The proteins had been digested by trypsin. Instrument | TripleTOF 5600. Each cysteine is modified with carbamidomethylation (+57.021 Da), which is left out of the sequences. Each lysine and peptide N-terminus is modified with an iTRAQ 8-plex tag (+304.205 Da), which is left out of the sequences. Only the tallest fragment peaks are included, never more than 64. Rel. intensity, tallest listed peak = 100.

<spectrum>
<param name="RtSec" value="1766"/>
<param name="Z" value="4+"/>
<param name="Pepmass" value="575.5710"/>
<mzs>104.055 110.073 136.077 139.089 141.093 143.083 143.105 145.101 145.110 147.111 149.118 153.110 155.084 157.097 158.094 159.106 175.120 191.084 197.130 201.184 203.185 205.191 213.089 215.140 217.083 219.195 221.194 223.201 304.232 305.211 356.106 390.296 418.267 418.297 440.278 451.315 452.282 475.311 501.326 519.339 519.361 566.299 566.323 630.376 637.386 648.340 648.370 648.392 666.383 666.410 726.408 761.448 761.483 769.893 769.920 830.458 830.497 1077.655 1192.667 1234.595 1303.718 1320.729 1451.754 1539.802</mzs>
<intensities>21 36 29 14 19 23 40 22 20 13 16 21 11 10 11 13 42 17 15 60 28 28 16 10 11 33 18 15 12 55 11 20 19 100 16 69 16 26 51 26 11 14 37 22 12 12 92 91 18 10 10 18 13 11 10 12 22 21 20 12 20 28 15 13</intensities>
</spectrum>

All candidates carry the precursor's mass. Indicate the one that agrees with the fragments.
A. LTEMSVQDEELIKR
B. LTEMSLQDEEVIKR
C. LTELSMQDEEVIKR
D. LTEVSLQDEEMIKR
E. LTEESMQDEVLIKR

C
b and y ions that find a matching peak: 4 for A, 7 for B, 11 for C, 4 for D and 4 for E.

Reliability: 0.99
Identified fragments: 104.055 Imm-M, 158.094 y1-NH3, 175.120 y1, 305.211 intact tag, 390.296 a1, 418.297 b1, 501.326 b2-H2O, 519.339 b2, 630.376 b3-H2O, 648.392 b3, 726.408 y9++, 761.483 b4, 769.920 y10++, 830.497 b5-H2O, 1077.655 y6, 1192.667 y7, 1303.718 y8-NH3, 1320.729 y8, 1451.754 y9